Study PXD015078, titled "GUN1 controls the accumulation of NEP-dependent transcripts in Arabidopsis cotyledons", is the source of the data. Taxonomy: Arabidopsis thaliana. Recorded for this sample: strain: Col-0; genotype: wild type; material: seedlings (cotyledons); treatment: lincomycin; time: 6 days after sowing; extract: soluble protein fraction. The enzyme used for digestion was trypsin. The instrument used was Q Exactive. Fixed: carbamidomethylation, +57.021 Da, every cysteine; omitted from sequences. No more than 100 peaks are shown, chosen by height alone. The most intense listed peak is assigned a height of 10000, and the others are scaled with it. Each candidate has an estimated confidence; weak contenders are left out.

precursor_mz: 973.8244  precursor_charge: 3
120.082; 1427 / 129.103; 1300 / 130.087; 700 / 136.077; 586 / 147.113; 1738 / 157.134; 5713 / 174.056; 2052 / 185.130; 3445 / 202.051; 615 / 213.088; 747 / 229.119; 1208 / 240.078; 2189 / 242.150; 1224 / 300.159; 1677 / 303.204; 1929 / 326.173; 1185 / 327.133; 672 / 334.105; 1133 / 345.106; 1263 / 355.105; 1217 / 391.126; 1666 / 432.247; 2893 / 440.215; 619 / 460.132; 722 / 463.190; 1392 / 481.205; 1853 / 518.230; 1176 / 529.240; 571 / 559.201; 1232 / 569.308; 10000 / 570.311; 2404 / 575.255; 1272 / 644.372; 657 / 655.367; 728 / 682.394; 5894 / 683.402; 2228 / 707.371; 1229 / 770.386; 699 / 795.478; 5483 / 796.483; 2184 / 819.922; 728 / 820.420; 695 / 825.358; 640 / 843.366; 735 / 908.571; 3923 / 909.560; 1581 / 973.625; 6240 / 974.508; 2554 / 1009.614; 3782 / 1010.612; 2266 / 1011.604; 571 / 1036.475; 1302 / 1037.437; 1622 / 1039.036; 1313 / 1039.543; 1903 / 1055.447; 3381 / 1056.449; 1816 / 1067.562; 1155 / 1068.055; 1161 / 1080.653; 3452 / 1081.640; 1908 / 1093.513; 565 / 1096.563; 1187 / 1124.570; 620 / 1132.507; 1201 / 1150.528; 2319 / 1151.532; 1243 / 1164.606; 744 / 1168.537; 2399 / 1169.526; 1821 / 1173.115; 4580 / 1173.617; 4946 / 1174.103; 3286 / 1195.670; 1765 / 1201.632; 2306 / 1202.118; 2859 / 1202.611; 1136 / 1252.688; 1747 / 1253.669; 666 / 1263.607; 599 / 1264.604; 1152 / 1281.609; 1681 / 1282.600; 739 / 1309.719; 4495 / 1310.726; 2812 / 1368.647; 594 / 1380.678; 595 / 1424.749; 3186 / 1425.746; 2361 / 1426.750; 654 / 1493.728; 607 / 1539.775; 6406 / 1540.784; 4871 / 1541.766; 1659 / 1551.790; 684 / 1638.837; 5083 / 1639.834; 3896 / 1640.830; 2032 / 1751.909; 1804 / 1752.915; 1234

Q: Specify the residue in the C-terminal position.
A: K, lysine.

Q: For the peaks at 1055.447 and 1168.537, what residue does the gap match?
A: Difference 113.090, in line with leucine or isoleucine (L/I) (residue mass 113.084).

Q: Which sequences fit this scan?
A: ALDW[Dioxidation]GPGGGPDLIVDDGGDATLLIHEGVK
Reliability: 90%
Other candidates: none

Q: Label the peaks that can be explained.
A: 569.308 -> y5 | 1539.775 -> y15 | 682.394 -> y6 | 157.134 -> a2 | 795.478 -> y7 | 1638.837 -> y16 | 1173.617 -> y24++ isotope | 1540.784 -> y15 isotope | 1173.115 -> y24++ | 1309.719 -> y13 | 908.571 -> y8 | 1639.834 -> y16 isotope | 1009.614 -> y9 | 1080.653 -> y10 | 185.130 -> b2 | 1055.447 -> b11 | 1424.749 -> y14 | 432.247 -> y4 | 1310.726 -> y13 isotope | 570.311 -> y5 isotope | 1168.537 -> b12 | 1425.746 -> y14 isotope | 1150.528 -> b12-H2O | 1201.632 -> y25++ | 1010.612 -> y9 isotope | 683.402 -> y6 isotope | 796.483 -> y7 isotope | 1640.830 -> y16 2nd isotope | 303.204 -> y3 | 1039.543 -> y20++ isotope | 481.205 -> int. PGGGPD | 1056.449 -> b11 isotope | 1751.909 -> y17 | 1195.670 -> y11 | 1252.688 -> y12 | 147.113 -> y1 | 1281.609 -> b13 | 300.159 -> b3 | 391.126 -> int. DW[Dioxidation]G | 1037.437 -> b11-H2O | 1039.036 -> y20++ | 129.103 -> y1-H2O | 575.255 -> b5 | 345.106 -> int. DDGG | 1151.532 -> b12-H2O isotope | 1752.915 -> y17 isotope | 229.119 -> int. LD | 326.173 -> int. PDL | 518.230 -> b4 | 1068.055 -> y21++ isotope | 1067.562 -> y21++ | 334.105 -> int. DW[Dioxidation] | 213.088 -> int. PD | 1164.606 -> y24-NH3++ | 843.366 -> b9 | 655.367 -> y13++ | 819.922 -> y16++ | 130.087 -> y1-NH3 | 770.386 -> y15++ | 820.420 -> y16++ isotope | 327.133 -> int. GGPD | 1426.750 -> y14 2nd isotope | 825.358 -> b9-H2O | 1124.570 -> y23++ | 1263.607 -> b13-H2O | 1380.678 -> b14

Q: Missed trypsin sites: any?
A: Missed cleavages: none.

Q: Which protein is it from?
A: Adenosylhomocysteinase 1 (SAHH1, O23255), residues 124 to 152; it is shared, with other genes numbering 4.

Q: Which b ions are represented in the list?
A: b2, b3, b4, b5, b9, b11, b12, b13 and b14.

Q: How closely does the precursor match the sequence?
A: Calculated m/z: 973.8172; error: +7.4 ppm.